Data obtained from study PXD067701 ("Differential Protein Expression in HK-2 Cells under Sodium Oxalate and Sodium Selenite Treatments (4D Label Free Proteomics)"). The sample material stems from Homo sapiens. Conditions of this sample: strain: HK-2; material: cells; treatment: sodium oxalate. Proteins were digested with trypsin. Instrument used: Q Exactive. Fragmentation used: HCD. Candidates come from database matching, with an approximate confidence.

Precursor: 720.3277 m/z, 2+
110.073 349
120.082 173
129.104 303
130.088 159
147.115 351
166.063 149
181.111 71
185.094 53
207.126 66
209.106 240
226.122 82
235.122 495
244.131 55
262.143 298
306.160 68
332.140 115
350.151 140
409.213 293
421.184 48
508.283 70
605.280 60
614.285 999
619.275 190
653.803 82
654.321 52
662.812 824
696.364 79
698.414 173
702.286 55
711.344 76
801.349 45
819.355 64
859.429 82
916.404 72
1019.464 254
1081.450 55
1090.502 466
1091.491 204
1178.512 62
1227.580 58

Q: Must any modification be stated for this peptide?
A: Yes. To report: carbamidomethylation on C5.

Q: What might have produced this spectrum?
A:
* DPHAC[Carbamidomethyl]YSTVFDK	99%

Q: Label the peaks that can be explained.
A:
y1 147.115
y2 262.143
y3 409.213
y4 508.283
y6 696.364
y7 859.429
y8 1019.464
y9 1090.502
y10^2 614.285
y11^2 662.812
b3 350.151
b4 421.184
b10 1178.512
y1-18 129.104
y1-17 130.088
y2-18 244.131
y10-18^2 605.280
y11-18^2 653.803
b3-18 332.140
a2 185.094
internal-HA-28 181.111
internal-PH-28 207.126
internal-HA 209.106
internal-PH 235.122
internal-PHA 306.160
immonium H 110.073
immonium F 120.082

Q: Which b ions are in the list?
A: b3, b4 and b10.

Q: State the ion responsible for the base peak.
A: m/z 614.285 is y10^2: the last 10 residues (HACYSTVFDK), charge 2+.

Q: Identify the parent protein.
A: Albumin (ALB, P02769, Bos taurus), residues 388 to 399.